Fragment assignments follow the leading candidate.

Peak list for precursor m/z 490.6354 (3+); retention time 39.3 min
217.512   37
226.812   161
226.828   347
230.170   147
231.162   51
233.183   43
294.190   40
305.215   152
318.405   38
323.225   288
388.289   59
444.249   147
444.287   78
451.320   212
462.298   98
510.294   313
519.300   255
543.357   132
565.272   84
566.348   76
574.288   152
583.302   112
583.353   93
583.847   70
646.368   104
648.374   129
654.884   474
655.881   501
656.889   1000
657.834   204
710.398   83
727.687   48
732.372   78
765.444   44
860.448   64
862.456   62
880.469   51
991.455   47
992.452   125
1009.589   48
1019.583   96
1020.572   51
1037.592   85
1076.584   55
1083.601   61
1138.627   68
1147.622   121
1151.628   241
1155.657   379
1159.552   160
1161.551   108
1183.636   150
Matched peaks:
ion	m/z
y1	451.320
y2	566.348
y4	710.398
y7	1009.589
b1^2+	231.162
b7	1019.583
b7^2+	510.294
b2-17	543.357
tag ion	305.215
Interpretation: (+304.21)-RVLSSGDK(+304.21), high, 90%
Modifications: a TMTpro tag on the N-terminus and a TMTpro tag on K8 | Monoisotopic mass: 1468.8859 Da | Share of listed intensity explained: 15% | Protein match: DNA repair protein RecN (recN, Q6MII4) | Position in protein: 96-103 | Protein's organism: Bdellovibrio bacteriovorus

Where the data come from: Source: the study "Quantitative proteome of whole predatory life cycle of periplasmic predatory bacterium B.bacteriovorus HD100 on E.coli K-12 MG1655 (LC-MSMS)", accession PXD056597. The sample originates from Bdellovibrio bacteriovorus HD100. Experimental condition: strain: HD100 and K-12 MG1655; material: cell pellet; genotype: wild type; medium: Ca/HEPES buffer. Peptides were generated by digestion with trypsin. Data were collected on Orbitrap Fusion Lumos.